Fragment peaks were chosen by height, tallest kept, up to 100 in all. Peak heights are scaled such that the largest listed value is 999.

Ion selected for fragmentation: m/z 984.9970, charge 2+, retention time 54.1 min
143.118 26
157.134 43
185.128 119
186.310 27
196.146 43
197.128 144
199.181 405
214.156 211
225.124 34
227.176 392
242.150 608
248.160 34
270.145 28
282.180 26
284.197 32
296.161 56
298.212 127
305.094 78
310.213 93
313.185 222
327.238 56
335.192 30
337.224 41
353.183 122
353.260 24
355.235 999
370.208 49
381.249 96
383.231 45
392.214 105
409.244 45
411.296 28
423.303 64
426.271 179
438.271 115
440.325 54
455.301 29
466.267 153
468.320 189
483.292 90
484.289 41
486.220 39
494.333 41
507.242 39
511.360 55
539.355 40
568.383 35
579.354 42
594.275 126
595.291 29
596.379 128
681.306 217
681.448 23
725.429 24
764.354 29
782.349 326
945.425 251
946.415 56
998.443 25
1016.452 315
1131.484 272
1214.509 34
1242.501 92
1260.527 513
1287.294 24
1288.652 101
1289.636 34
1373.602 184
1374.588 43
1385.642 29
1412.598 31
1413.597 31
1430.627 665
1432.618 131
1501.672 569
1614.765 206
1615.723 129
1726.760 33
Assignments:
* 248.160 = y2
* 335.192 = y3
* 392.214 = y4
* 507.242 = y5
* 594.275 = y6
* 681.306 = y7
* 782.349 = y8
* 945.425 = y9
* 1016.452 = y10
* 1131.484 = y11
* 1260.527 = y12
* 1373.602 = y13
* 1430.627 = y14
* 1501.672 = y15
* 1614.765 = y16
* 227.176 = b2
* 355.235 = b3
* 468.320 = b4
* 539.355 = b5
* 596.379 = b6
* 998.443 = y10-H2O
* 1242.501 = y12-H2O
* 1413.597 = y14-NH3
* 337.224 = b3-H2O
* 579.354 = b6-NH3
* 199.181 = a2
* 327.238 = a3
* 440.325 = a4
* 511.360 = a5
* 568.383 = a6
* 157.134 = internal-LA-CO
* 185.128 = internal-LA
* 214.156 = internal-LQ-CO
* 242.150 = internal-LQ
* 313.185 = internal-QLA
* 370.208 = internal-QLAG
* 426.271 = internal-LQLA
Interpretation: LLQLAGIEDAYTSSS(+27.99)GSTK
Posterior probability: 85%
Modified residues: formylation on S15; Mass error: +5.4 ppm; Intensity explained: 77%; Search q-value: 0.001; Protein: Small ribosomal subunit protein uS5 (SMACR_07419, A0A8S8ZMB3); Residues: 197-215; Taxon: Sordaria macrospora; Neutral mass: 1967.979 Da; Residues the ladder does not order: T18-K19

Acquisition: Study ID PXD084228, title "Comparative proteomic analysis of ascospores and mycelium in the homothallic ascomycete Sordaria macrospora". Material from Sordaria macrospora was analysed. Sample conditions: genotype: wild type; medium: SWG medium. Digested with trypsin. The spectra come from Q Exactive HF, and fragmentation was by HCD.